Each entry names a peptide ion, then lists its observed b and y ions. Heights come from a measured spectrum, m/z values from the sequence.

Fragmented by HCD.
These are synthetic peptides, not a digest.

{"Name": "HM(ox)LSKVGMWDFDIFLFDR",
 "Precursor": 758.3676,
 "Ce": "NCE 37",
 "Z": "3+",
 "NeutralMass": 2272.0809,
 "mz_values": [175.1190,219.1108,243.1125,285.1016,290.1459,398.1856,437.2143,550.2984,601.2783,613.3126,697.3668,732.3259,810.4509,900.4430,925.4778,1072.5463,1187.5731,1373.6525,1561.7144,1660.7828],
 "intensity_values": [1000,110,472,378,76,118,342,405,98,131,802,130,865,90,593,743,822,314,158,90],
 "ion": ["y1","y3^2+","b4^2+","b2","y2","b3","y3","y4","b10^2+","b5","y5","b12^2+","y6","b8","y7","y8","y9","y10","y12","y13"]}

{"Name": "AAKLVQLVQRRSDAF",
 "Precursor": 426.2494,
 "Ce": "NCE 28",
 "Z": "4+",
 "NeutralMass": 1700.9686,
 "mz_values": [143.0815,166.0863,237.1234,271.1765,306.1974,384.2605,440.2252,483.3289,489.2914,489.7594,512.9705,520.6387,544.3177,546.3015,610.3307,659.8649,716.4070,780.4545],
 "intensity_values": [72,146,15,41,36,126,66,121,203,394,69,284,342,1000,540,318,792,12],
 "ion": ["b2","y1","y2","b3","b6^2+","b4","y7^2+","b5","b13^3+","y8^2+","b14^3+","y13^3+","y14^3+","y9^2+","y10^2+","y11^2+","y12^2+","y13^2+"]}

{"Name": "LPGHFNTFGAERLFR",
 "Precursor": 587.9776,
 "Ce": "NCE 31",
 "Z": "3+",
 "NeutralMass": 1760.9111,
 "mz_values": [175.1190,211.1441,268.1656,296.1899,322.1874,405.2245,424.7405,435.2714,498.2747,548.7985,552.2929,591.3726,605.8200,679.3542,747.8837,776.3944,794.4070,824.9208],
 "intensity_values": [135,113,23,55,18,61,23,21,33,68,29,14,432,991,252,1000,15,438],
 "ion": ["y1","b2","b3","y4^2+","y2","b4","y7^2+","y3","y8^2+","y9^2+","b5","y4","y10^2+","y11^2+","y12^2+","y13^2+","b14^2+","y14^2+"]}

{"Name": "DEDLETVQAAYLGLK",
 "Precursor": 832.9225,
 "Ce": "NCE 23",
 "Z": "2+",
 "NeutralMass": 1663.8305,
 "mz_values": [147.1128,245.0768,260.1969,317.2183,360.1038,430.3024,432.2529,473.1878,532.3110,593.3657,596.8323,602.2304,653.3743,664.4028,703.2781,710.8878,735.4399,775.4091,802.3465,863.4985,930.4051,962.5670,1001.4422,1063.6146,1072.4794,1192.6572,1235.5426,1305.7413,1348.6267,1405.6482,1420.7682,1518.7322],
 "intensity_values": [101,182,40,293,941,193,5,408,6,250,25,425,55,292,247,39,421,9,150,1000,58,431,91,887,73,562,41,77,26,6,67,11],
 "ion": ["y1","b2","y2","y3","b3","y4","y8^2+","b4","y10^2+","y5","y11^2+","b5","y12^2+","y6","b6","y13^2+","y7","y14^2+","b7","y8","b8","y9","b9","y10","b10","y11","b11","y12","b12","b13","y13","b14"]}

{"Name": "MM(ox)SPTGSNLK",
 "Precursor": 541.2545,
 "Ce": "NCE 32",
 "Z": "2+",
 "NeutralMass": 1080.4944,
 "mz_values": [147.1128,260.1969,279.0832,358.7005,366.1152,374.2398,402.2165,461.2718,475.7342,518.2933,619.3409,716.3937,803.4258,822.3121,950.4612],
 "intensity_values": [74,32,494,93,153,56,22,40,40,111,104,682,1000,6,95],
 "ion": ["y1","y2","b2","y7^2+","b3","y3","y8^2+","y4","y9^2+","y5","y6","y7","y8","b8","y9"]}

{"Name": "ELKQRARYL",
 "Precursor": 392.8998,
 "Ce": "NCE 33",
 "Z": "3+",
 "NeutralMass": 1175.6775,
 "mz_values": [132.1019,243.1339,339.7059,363.7165,403.7352,441.7670,451.2664,467.7827,522.3035,523.2987,524.3247,678.4045],
 "intensity_values": [35,4,83,2,542,121,56,1000,91,165,226,5],
 "ion": ["y1","b2","y5^2+","b6^2+","y6^2+","b7^2+","y3","y7^2+","y4","b8^2+","y8^2+","y5"]}

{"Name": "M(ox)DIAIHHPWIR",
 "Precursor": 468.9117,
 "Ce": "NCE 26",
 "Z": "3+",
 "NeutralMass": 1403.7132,
 "mz_values": [175.1190,263.0696,286.1712,288.2030,349.1705,354.7007,376.1537,417.7000,423.2301,447.1908,474.2823,479.7721,515.2907,560.2748,571.3351,571.8327,615.8080,629.3462,697.3338,708.3940,834.3927,845.4529],
 "intensity_values": [64,224,323,22,15,228,218,119,349,58,56,211,1000,42,810,591,14,420,104,178,46,46],
 "ion": ["y1","b2","y4^2+","y2","b6^2+","y5^2+","b3","b7^2+","y6^2+","b4","y3","y7^2+","y8^2+","b5","y4","y9^2+","b10^2+","y10^2+","b6","y5","b7","y6"]}